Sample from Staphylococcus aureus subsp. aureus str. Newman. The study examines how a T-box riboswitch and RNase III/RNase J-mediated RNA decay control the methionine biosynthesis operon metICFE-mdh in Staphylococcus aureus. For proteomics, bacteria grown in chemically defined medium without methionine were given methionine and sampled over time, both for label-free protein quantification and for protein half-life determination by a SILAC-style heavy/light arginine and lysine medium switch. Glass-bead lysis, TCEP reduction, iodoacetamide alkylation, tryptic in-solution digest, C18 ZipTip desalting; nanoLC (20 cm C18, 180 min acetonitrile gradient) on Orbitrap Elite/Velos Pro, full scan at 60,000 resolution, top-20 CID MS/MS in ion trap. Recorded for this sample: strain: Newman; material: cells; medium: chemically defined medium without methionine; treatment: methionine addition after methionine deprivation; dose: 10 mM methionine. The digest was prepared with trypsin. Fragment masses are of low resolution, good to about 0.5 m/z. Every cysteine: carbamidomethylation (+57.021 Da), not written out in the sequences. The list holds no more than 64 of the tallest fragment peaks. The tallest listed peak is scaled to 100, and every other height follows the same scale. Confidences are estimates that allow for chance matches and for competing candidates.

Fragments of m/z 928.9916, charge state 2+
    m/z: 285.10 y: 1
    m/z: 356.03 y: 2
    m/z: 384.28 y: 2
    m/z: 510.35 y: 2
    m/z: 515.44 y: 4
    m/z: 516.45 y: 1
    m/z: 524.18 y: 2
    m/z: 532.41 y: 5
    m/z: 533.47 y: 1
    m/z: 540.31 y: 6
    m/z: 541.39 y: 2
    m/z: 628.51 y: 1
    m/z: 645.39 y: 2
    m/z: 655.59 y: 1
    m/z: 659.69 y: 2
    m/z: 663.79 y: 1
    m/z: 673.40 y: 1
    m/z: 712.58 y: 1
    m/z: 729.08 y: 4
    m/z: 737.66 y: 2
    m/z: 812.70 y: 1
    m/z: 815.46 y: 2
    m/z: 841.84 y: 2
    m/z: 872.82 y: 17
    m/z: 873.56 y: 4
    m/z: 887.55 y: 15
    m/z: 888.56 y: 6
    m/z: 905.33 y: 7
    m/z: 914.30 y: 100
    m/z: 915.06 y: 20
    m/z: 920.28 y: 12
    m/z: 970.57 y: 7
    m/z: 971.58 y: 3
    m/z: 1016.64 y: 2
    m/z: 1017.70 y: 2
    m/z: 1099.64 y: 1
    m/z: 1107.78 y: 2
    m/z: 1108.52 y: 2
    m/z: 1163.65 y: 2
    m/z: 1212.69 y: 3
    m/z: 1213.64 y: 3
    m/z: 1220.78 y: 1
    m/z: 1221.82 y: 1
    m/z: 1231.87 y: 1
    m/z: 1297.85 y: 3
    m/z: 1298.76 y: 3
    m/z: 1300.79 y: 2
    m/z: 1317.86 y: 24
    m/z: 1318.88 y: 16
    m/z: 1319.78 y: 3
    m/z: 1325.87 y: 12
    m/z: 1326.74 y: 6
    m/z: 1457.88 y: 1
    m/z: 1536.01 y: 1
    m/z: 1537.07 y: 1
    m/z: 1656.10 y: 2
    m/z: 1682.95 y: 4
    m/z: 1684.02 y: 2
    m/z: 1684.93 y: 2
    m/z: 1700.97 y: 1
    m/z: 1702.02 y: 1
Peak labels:
532.41	y4
887.55	y8
1016.64	y9 +E
1317.86	y12 +PGF
872.82	y17^2
540.31	b6
970.57	b10
1212.69	b13 +GGQ
1325.87	b14 +L
1682.95	b17 +PLF
515.44	y4-17
1300.79	y12-17
1297.85	a14
920.28	prec-18^2
516.45	y4-17 iso1
533.47	y4 iso1
541.39	b6 iso1
888.56	y8 iso1
971.58	b10 iso1
1318.88	y12 iso1
1326.74	b14 iso1
1684.02	b17 iso1
Assignment: [Delta:H(2)C(2)]-SGGGVRPGFEGGQLPLFR (confidence 85%); anything else (confidence 15%)
Mods: an acetaldehyde adduct on the N-terminus; Calculated mass: 1855.9693 Da; Error: -0.4 ppm; Share of listed intensity explained: 45%; Cleavages seen: 7 of 17; Protein: Large ribosomal subunit protein uL15 (rplO, A6QJ73); Observed mass: 1855.969 Da